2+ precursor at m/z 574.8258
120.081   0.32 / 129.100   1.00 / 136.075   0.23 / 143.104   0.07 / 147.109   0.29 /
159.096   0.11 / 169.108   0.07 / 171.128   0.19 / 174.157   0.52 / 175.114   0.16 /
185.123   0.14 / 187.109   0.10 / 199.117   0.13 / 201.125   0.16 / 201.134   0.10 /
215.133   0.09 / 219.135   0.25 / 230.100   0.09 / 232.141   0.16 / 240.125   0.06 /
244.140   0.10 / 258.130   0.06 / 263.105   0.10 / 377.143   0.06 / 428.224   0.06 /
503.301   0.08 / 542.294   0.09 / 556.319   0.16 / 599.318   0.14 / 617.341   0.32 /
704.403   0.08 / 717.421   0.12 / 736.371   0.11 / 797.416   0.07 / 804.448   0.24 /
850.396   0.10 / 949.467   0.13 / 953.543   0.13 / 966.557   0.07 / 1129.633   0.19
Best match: SLLVHGPPGSGK
Estimated confidence: 90%
Other possibilities: n/a
Theoretical neutral mass: 1147.6350 Da
Mass error: +1.8 ppm
Intensity explained: 10%
Bonds covered: 5 of 11
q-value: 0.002
Observed mass: 1147.637 Da
Peak annotations:
- y2-NH3, 187.109
- b2, 201.125
- y6, 542.294
- y7, 599.318
- b7, 704.403
- y8, 736.371

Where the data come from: Enzyme used for proteolysis: trypsin.